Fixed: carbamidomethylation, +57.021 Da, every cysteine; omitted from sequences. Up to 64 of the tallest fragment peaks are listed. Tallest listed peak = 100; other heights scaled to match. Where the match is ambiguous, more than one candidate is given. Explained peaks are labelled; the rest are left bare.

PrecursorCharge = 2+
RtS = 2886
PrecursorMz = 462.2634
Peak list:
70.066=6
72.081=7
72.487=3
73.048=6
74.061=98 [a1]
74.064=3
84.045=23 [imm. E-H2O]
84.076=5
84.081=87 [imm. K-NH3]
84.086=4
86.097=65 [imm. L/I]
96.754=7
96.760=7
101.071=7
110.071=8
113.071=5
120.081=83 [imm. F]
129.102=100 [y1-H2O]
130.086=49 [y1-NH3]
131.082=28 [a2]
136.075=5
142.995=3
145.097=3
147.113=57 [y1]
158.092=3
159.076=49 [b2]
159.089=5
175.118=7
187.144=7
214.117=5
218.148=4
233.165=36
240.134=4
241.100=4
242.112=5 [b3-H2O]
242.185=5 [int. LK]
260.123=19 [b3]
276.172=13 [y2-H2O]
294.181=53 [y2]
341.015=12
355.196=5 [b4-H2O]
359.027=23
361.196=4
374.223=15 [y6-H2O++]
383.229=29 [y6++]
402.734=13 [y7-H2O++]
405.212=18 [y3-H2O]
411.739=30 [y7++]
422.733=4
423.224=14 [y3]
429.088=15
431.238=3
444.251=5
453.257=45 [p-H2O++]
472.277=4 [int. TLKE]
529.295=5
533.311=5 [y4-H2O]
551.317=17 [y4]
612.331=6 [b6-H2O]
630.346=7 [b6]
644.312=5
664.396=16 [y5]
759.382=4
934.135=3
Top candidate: TGTLKEFK
Estimated confidence: 99%
Formula: C42H70N10O13
Monoisotopic mass: 922.5124 Da
Share of listed intensity explained: 80%
Bond coverage: 7 of 7
Protein: glycine hydroxymethyltransferase (TRIADDRAFT_53932, B3RMF1)
Residues: 491-498
Precursor neutral mass: 922.512 Da
Stretches of unproven order: none

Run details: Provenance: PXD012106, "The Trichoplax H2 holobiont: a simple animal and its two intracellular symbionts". The sample originates from Trichoplax sp. H2. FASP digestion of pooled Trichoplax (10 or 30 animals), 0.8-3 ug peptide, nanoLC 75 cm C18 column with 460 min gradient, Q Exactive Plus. Peptides were produced with trypsin as the protease. Fragmentation type: HCD.